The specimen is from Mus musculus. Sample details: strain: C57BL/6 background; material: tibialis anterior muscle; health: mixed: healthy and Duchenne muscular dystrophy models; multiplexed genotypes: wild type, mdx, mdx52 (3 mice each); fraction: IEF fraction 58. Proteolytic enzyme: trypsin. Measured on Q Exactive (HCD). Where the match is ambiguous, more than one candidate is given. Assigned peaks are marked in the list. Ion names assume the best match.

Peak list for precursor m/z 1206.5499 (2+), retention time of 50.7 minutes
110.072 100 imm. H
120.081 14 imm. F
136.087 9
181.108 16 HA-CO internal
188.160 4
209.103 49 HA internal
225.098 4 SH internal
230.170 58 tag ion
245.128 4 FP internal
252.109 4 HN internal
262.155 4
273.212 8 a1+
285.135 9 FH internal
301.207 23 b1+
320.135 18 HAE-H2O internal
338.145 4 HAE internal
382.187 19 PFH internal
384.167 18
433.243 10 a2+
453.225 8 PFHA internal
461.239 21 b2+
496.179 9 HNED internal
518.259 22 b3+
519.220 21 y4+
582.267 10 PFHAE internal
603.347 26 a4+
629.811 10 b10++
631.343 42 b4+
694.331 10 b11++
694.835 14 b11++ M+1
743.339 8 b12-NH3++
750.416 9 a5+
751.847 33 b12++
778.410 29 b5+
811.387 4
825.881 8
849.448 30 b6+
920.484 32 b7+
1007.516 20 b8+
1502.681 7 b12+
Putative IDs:
1) (tmt)-AC(cam)GLFAASHNEDFPFHAEY (confidence 99%)
Modifications: a TMT 6/10/11-plex tag on the N-terminus and carbamidomethylation on C2 | Elemental formula: C107[13C]4H151N26[15N]O32S | Theoretical neutral mass: 2411.0844 Da | Precursor error: +0.4 ppm | Intensity explained: 94% | Cleavages seen: 12 of 18 | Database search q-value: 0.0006 | Taxon: Mus musculus